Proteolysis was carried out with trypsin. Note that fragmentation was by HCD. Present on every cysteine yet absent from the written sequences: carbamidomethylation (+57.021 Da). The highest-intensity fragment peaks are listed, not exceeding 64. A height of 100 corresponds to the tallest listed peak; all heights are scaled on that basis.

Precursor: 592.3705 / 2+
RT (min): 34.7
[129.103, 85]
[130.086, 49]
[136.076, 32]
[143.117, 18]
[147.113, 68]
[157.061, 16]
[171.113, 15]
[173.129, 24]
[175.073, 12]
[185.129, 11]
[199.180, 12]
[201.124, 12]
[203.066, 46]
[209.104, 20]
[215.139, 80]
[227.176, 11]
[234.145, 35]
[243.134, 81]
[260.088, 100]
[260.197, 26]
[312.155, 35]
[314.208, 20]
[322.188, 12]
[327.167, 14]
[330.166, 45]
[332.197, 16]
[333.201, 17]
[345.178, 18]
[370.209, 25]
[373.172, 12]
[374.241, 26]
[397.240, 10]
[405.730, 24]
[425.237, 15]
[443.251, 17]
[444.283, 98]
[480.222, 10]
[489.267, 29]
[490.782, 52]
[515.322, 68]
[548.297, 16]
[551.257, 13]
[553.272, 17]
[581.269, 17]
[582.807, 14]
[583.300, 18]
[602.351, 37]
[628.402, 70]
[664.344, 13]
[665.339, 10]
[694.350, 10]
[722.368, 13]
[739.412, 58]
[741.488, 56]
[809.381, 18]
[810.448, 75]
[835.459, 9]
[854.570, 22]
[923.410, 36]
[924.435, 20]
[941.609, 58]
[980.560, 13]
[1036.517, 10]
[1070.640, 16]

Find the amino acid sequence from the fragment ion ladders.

In neutral form, the 2+ precursor at m/z 592.3705 has a mass of 1182.726 Da.

Stepping through the y ions from the C-terminus, beginning from water plus a proton (19.018):
y1 147.113: +128.095 = K
y2 234.145: +87.032 = S
y4 444.283: +210.138 = a gap that may be L/I + P (this step gives no order)
y5 515.322: +71.039 = A
y6 628.402: +113.080 = L/I
y7 741.488: +113.086 = L/I
y8 854.570: +113.082 = L/I
y9 941.609: +87.039 = S
y10 1070.640: +129.031 = E
MH+ minus the last y ion: 113.09 = L/I

b series, N-terminal end first, starting from the mass of a proton (1.007):
b2 243.134: +242.127 = a gap that may be E + L/I, or K + N (this step gives no order)
b3 330.166: +87.032 = S
b4 443.251: +113.085 = L/I

That gives LESLLLA[210.138 Da]SK; these steps do not settle the rest. L is written for L/I.

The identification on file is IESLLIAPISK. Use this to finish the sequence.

The gap of 210.138 is PI, calculated 210.137.
Whole peptide: calculated 1182.722 Da, measured 1182.726.

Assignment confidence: 99%
Ions assigned:
y(1) +K	147.11
y(2) +S	234.15
y(4) +PI	444.28
y(5) +A	515.32
y(6) +I	628.40
y(7) +L	741.49
y(8) +L	854.57
y(9) +S	941.61
y(10) +E	1070.64
b(2) +IE	243.13
b(3) +S	330.17
b(4) +L	443.25
y(1)-H2O	129.10
y(1)-NH3	130.09
b(3)-H2O	312.16
b(4)-H2O	425.24
a(2)	215.14
internal-SL-CO	173.13
internal-IA	185.13
internal-LL-CO	199.18
internal-SL	201.12
internal-LL	227.18
internal-SLL	314.21